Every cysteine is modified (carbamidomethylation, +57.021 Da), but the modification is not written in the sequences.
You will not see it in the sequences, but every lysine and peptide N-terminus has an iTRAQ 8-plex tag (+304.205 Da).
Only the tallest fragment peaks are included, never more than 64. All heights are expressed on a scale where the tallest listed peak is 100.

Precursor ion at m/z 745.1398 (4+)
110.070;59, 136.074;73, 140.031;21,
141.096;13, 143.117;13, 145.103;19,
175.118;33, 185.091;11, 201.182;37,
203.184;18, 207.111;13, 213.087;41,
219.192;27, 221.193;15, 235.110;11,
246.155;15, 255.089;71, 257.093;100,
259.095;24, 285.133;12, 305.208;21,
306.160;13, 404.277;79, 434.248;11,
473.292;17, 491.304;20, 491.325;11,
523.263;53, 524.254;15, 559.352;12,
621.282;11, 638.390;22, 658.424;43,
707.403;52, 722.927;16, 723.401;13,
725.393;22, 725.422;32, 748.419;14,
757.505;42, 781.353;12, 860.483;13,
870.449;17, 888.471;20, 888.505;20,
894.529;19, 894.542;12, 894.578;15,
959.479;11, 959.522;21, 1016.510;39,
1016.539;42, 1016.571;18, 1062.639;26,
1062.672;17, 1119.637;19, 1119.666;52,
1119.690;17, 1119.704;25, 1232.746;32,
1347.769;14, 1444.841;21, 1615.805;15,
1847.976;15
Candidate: VSFSYAGLSSDDPDLGPAHVVTVIAR [99%]
Mods: only the fixed ones | Chemical formula: C126[13C]7H209N34[15N]O42 | Calculated mass: 2976.5500 Da | Precursor error: -6.7 ppm | Bonds covered: 18 of 25 | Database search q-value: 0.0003 | Observed mass: 2976.530 Da | Stretches of unproven order: L8-D12, P17-A18, T22-I24
Interpreted peaks: 175.118 = y1 +R, 246.155 = y2 +A, 559.352 = y5 +TVI, 658.424 = y6 +V, 757.505 = y7 +V, 894.542 = y8 +H, 1062.639 = y10 +PA, 1119.666 = y11 +G, 1232.746 = y12 +L, 1347.769 = y13 +D, 1444.841 = y14 +P, 722.927 = y14^2, 404.277 = b1 +V, 491.304 = b2 +S, 638.390 = b3 +F, 725.422 = b4 +S, 888.471 = b5 +Y, 959.522 = b6 +A, 1016.539 = b7 +G, 707.403 = b4-H2O, 870.449 = b5-H2O, 860.483 = a5, 185.091 = int. DP-CO, 213.087 = int. DP, 110.070 = H immonium, 136.074 = Y immonium

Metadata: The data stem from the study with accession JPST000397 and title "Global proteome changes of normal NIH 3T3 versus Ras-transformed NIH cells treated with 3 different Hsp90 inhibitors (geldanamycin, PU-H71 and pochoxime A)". The sample was sourced from Mus musculus. The sample: material: cultured fibroblast cells; time: 24 h treatment; medium: DMEM with 10% fetal bovine serum; mixed in run: normal NIH-3T3 and Ras-transformed NIH-3T3 cells treated with vehicle (DMSO), geldanamycin, PU-H71 or pochoxime A. Enzyme: trypsin. Mass spectrometer used: TripleTOF 5600.